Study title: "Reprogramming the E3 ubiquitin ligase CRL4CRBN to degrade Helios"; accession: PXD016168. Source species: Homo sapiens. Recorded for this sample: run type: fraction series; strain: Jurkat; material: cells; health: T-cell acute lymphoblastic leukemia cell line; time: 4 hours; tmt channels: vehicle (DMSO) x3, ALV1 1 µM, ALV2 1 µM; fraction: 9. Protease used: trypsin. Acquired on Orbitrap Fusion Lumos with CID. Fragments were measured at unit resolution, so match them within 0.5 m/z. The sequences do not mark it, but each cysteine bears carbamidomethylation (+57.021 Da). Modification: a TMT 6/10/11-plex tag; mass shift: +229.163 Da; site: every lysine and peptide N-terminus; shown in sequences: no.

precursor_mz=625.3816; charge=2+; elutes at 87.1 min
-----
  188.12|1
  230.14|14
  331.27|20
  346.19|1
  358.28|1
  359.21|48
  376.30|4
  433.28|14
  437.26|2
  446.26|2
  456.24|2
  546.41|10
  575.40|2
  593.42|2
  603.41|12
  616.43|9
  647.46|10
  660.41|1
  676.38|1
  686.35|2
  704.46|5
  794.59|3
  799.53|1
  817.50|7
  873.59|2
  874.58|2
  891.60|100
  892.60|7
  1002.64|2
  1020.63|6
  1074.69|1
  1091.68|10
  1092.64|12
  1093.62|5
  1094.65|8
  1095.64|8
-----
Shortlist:
1. EPFTLGK, probability 0.99
Modified residues: only the fixed ones
Elemental formula: C53[13C]8H98N10[15N]2O15
Error: +0.2 ppm
Share of listed intensity explained: 76%
Cleavages seen: 6 of 6
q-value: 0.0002
Taxon: Homo sapiens
Precursor neutral mass: 1248.749 Da
Stretches of unproven order: none
Peak identities:
a1 331.27
y1-H2O 358.28
b1 359.21
y1 376.30
y2 433.28
y6++ 446.26
y3 546.41
a3 575.40
b3 603.41
precursor-H2O++ 616.43
y4 647.46
b4 704.46
y5 794.59
b5-H2O 799.53
b5 817.50
y6-H2O 873.59
y6 891.60
y6 iso1 892.60